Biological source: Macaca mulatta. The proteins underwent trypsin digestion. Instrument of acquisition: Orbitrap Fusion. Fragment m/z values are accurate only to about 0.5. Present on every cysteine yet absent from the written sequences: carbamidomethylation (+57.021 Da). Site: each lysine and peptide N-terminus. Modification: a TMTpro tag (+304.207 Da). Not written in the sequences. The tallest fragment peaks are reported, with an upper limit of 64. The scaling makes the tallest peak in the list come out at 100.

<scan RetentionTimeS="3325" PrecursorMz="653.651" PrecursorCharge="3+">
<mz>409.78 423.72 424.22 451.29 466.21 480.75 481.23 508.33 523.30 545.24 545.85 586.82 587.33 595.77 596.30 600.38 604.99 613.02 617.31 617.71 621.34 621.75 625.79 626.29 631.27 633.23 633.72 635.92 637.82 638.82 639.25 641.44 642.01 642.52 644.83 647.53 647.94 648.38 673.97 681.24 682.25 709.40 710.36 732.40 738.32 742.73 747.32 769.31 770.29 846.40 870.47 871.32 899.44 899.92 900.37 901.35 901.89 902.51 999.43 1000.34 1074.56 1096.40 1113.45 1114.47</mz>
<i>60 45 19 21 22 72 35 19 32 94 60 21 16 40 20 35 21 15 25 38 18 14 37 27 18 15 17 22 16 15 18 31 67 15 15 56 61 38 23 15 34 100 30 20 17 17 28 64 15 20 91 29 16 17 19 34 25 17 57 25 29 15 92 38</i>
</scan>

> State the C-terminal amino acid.
R (arginine).

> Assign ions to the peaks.
b4^2+ at 423.72, y3 at 466.21, b5^2+ at 480.75, b2 at 523.30, b6^2+ at 545.24, b7-H2O^2+ at 586.82, b7^2+ at 595.77, y10^2+ at 625.79, b8^2+ at 639.25, prec-H2O^3+ at 647.94, b9-H2O^2+ at 673.97, y5 at 682.25, b3 at 709.40, b3 isotope at 710.36, b10-H2O^2+ at 738.32, b10^2+ at 747.32, y6 at 769.31, y6 isotope at 770.29, b4 at 846.40, y7 at 870.47, y7 isotope at 871.32, y8 at 999.43, y8 isotope at 1000.34, y9-NH3 at 1096.40, y9 at 1113.45, y9 isotope at 1114.47

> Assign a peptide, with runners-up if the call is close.
FAWHNETSSEYQR
Est. probability: 0.99

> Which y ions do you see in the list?
y3, y5, y6, y7, y8, y9 and y10.

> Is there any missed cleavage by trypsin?
Missed sites: 0.

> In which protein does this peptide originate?
Histamine N-methyltransferase (HNMT, F7EYZ0), residues 142 to 154 (not unique: other genes encoding it, 1).

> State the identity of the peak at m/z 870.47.
At m/z 870.47 the ion is y7, which denotes the last 7 residues (TSSEYQR), charge 1+.